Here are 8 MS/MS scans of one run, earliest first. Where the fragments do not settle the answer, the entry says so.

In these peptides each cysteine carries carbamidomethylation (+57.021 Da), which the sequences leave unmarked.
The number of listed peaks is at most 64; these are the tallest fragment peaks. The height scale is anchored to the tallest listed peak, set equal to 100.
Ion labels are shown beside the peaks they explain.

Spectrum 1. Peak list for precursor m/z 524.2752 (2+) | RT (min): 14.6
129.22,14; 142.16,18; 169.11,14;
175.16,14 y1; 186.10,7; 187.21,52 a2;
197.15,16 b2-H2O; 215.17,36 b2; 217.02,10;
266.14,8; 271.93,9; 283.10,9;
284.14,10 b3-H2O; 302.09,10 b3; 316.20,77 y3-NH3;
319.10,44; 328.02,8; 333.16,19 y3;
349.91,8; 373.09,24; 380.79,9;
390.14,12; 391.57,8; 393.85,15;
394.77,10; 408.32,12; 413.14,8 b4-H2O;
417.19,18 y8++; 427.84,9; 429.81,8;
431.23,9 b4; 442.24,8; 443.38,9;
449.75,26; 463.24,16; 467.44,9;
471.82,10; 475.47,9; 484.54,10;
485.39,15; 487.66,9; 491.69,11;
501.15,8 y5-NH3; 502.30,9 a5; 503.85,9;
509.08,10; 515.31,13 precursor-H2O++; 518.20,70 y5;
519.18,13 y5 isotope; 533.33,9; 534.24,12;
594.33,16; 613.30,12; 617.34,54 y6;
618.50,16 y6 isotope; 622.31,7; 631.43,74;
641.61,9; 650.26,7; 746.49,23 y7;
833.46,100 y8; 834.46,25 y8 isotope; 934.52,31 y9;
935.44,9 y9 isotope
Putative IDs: {"ITSEVGQGTR": "98%"}
Mods: none
Theoretical neutral mass: 1046.5356 Da
Precursor error: +0.2 ppm
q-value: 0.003

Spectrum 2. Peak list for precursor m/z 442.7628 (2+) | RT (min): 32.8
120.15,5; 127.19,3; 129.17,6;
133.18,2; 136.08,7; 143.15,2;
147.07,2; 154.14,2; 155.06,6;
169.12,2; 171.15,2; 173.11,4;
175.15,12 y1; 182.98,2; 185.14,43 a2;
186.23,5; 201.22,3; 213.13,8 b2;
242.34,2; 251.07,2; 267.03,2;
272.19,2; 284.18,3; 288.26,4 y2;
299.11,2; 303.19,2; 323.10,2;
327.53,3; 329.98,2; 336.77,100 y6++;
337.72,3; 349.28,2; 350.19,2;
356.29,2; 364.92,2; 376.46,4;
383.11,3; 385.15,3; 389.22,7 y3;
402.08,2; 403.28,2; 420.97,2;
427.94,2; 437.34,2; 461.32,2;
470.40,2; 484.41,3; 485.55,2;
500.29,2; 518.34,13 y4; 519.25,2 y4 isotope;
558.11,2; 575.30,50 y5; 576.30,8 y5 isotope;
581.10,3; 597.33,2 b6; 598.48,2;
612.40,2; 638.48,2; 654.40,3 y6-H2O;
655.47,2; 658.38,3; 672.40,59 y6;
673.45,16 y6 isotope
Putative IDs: {"VIPGETLR": "95%"}
Mods: none
Theoretical neutral mass: 883.5127 Da
Precursor error: -1.9 ppm
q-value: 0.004

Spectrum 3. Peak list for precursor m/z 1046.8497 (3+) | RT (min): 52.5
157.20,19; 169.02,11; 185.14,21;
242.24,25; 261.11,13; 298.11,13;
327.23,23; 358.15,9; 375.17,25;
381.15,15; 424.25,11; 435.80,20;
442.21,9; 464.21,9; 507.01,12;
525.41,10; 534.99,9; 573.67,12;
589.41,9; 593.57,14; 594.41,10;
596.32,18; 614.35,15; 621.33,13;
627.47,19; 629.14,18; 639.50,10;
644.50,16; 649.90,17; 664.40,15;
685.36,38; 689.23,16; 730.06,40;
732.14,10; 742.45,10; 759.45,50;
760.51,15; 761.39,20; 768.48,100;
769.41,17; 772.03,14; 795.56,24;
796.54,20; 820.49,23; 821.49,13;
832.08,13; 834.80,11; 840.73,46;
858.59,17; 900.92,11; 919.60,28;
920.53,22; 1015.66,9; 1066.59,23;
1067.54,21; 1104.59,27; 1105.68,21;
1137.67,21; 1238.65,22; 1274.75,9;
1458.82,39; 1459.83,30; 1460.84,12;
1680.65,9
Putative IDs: no peptide assigned

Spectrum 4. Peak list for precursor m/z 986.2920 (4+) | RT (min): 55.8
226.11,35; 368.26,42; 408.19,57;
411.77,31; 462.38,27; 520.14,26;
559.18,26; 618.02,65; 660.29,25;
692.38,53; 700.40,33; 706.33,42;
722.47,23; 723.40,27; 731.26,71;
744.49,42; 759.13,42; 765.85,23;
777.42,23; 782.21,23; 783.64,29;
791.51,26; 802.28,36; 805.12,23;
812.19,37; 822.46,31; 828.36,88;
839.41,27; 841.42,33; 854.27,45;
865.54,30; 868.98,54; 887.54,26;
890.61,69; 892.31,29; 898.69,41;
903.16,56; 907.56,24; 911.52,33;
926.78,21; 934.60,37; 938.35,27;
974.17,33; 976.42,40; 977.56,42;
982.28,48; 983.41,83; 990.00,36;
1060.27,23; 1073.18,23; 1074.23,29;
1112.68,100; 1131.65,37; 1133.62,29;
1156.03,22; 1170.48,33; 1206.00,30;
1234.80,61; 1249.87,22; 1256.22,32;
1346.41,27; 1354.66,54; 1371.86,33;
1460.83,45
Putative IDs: no confident match

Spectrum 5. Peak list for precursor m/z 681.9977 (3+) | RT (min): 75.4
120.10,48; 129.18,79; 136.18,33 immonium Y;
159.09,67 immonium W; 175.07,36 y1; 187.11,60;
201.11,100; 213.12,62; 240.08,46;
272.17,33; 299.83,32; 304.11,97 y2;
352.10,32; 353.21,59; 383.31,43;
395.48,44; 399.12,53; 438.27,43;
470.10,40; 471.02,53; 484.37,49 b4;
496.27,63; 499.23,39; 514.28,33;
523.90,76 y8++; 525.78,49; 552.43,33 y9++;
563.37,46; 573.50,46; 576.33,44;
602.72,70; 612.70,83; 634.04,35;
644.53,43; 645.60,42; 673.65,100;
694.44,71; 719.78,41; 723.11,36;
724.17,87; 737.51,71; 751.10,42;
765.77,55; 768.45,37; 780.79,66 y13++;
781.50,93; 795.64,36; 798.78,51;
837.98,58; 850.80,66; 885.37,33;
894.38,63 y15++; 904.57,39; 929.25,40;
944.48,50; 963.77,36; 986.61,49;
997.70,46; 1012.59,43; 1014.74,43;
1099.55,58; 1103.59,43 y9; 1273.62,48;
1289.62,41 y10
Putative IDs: {"EQLLDGVWGHDVYIDER": "95%"}
Mods: none
Theoretical neutral mass: 2042.9698 Da
Precursor error: +0.7 ppm
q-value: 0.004

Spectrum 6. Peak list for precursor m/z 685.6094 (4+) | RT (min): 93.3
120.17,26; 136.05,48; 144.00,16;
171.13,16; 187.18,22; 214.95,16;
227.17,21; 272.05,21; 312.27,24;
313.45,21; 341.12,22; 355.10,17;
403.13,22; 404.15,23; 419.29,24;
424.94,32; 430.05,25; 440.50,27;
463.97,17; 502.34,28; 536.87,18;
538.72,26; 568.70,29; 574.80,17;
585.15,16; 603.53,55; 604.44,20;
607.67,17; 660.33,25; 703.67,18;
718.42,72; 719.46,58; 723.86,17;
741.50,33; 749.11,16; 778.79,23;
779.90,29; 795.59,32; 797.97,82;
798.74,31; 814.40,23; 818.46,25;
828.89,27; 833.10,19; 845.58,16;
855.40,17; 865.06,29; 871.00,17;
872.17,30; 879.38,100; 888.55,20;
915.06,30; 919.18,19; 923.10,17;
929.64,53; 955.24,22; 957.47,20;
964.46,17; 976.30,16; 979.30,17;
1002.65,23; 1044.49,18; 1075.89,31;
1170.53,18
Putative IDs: unidentified

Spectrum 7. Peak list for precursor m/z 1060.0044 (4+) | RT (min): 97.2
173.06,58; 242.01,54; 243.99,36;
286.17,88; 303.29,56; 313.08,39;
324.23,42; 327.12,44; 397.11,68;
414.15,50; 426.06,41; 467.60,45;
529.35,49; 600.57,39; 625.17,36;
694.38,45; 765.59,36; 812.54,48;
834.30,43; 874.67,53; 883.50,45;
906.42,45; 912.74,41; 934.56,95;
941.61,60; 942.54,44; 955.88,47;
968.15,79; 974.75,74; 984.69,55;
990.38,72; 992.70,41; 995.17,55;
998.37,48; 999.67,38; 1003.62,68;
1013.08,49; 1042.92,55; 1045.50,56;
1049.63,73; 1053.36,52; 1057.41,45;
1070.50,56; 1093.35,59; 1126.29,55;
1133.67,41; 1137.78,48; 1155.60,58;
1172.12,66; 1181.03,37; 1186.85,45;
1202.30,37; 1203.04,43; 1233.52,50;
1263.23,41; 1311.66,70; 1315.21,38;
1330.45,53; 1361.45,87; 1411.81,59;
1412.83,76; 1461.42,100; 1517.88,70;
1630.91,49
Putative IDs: none found

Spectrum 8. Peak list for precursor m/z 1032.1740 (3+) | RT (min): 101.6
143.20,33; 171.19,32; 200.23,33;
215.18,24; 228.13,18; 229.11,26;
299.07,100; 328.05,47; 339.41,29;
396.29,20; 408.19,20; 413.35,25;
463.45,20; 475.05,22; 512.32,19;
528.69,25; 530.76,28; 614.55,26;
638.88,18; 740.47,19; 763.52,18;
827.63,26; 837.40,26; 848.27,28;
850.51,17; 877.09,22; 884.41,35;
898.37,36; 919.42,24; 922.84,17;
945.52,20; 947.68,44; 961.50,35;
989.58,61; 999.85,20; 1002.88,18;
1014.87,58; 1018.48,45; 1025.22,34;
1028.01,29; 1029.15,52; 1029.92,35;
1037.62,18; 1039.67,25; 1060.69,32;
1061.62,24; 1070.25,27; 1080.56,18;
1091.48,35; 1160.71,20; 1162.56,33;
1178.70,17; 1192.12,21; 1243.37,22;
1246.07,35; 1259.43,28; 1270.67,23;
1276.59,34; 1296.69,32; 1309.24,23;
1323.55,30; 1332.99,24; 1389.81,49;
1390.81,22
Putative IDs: unassigned

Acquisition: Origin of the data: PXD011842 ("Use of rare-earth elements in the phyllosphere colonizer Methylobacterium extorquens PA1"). The biological material was derived from Methylorubrum extorquens PA1. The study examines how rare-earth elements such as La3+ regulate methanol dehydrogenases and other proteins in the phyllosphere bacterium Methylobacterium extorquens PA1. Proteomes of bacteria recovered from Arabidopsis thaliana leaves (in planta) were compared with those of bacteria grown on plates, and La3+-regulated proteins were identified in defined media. The sample: strain: PA1; material: bacterial cells. enzyme=trypsin. The fragmentation method was HCD, and the measurements were made on Orbitrap Fusion. Fragments were measured at unit resolution, so match them within 0.5 m/z.